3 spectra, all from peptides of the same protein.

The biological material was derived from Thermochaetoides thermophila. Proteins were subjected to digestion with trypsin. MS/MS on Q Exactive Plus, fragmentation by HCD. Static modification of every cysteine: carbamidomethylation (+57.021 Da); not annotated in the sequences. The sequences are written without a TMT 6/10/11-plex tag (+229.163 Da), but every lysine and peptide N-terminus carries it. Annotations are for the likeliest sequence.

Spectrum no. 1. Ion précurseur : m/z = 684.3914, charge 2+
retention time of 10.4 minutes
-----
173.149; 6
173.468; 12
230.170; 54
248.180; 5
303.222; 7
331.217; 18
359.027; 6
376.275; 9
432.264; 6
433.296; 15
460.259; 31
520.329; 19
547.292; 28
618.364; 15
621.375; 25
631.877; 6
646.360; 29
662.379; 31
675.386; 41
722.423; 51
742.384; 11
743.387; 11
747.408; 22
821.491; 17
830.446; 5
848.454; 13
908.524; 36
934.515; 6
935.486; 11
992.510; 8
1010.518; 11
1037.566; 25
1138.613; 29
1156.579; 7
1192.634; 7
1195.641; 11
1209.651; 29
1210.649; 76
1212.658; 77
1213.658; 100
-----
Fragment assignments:
| m/z | ion |
|---|---|
| 376.275 | y1 +K |
| 433.296 | y2 +G |
| 520.329 | y3 +S |
| 621.375 | y4 +T |
| 722.423 | y5 +T |
| 821.491 | y6 +V |
| 908.524 | y7 +S |
| 1037.566 | y8 +E |
| 331.217 | b1 +T |
| 460.259 | b2 +E |
| 547.292 | b3 +S |
| 646.360 | b4 +V |
| 747.408 | b5 +T |
| 848.454 | b6 +T |
| 935.486 | b7 +S |
| 992.510 | b8 +G |
| 830.446 | b6-H2O |
| 303.222 | a1 |
| 432.264 | a2 |
| 618.364 | a4 |
| 675.386 | precursor-H2O++ |
| 230.170 | cleaved tag |
Proposed peptide: TESVTTSGK 99%

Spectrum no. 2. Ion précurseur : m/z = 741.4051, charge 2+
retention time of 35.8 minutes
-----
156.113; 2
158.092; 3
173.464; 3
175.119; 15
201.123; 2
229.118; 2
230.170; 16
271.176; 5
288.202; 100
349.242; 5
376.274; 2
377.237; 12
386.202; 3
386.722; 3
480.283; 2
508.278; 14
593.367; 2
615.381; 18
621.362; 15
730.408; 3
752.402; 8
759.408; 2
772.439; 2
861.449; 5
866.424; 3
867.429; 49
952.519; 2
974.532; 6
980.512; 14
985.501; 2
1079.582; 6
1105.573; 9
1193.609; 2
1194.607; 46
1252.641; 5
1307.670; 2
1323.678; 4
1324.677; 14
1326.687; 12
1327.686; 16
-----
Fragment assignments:
| m/z | ion |
|---|---|
| 175.119 | y1 +R |
| 288.202 | y2 +L |
| 615.381 | y5 +IVD |
| 730.408 | y6 +D |
| 861.449 | y7 +M |
| 974.532 | y8 +L |
| 1105.573 | y9 +M |
| 377.237 | b1 +F |
| 508.278 | b2 +M |
| 621.362 | b3 +L |
| 752.402 | b4 +M |
| 867.429 | b5 +D |
| 980.512 | b6 +I |
| 1079.582 | b7 +V |
| 1194.607 | b8 +D |
| 158.092 | y1-NH3 |
| 271.176 | y2-NH3 |
| 386.202 | y3-NH3 |
| 349.242 | a1 |
| 480.283 | a2 |
| 593.367 | a3 |
| 952.519 | a6 |
| 201.123 | int DI-CO |
| 229.118 | int DI |
| 230.170 | cleaved tag |
Proposed peptide: FMLMDIVDLR 99%

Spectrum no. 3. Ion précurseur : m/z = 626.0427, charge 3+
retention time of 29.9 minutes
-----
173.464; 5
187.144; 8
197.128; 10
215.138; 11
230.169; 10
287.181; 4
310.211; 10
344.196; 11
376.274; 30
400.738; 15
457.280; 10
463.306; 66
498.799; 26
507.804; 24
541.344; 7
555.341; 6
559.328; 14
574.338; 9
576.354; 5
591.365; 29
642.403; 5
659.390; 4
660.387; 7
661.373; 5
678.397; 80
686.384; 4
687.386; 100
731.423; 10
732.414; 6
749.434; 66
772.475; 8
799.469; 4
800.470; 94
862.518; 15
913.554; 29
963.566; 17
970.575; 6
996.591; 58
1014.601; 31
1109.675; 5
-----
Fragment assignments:
| m/z | ion |
|---|---|
| 376.274 | y1 +K |
| 463.306 | y2 +S |
| 591.365 | y3 +Q |
| 678.397 | y4 +S |
| 749.434 | y5 +A |
| 862.518 | y6 +I |
| 963.566 | y7 +T |
| 559.328 | b3 +ISE |
| 687.386 | b4 +Q |
| 800.470 | b5 +I |
| 913.554 | b6 +L |
| 1014.601 | b7 +T |
| 574.338 | y3-NH3 |
| 287.181 | y3-H2O++ |
| 660.387 | y4-H2O |
| 661.373 | y4-NH3 |
| 731.423 | y5-H2O |
| 732.414 | y5-NH3 |
| 996.591 | b7-H2O |
| 1109.675 | b8-H2O |
| 659.390 | a4 |
| 772.475 | a5 |
| 187.144 | int LT-CO |
| 197.128 | int LT-H2O |
| 215.138 | int LT |
| 230.169 | cleaved tag |
Proposed peptide: ISEQILTIASQSK 99%

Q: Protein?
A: MIF4G domain-containing protein (CTHT_0071550, G0SFP0, Chaetomium thermophilum).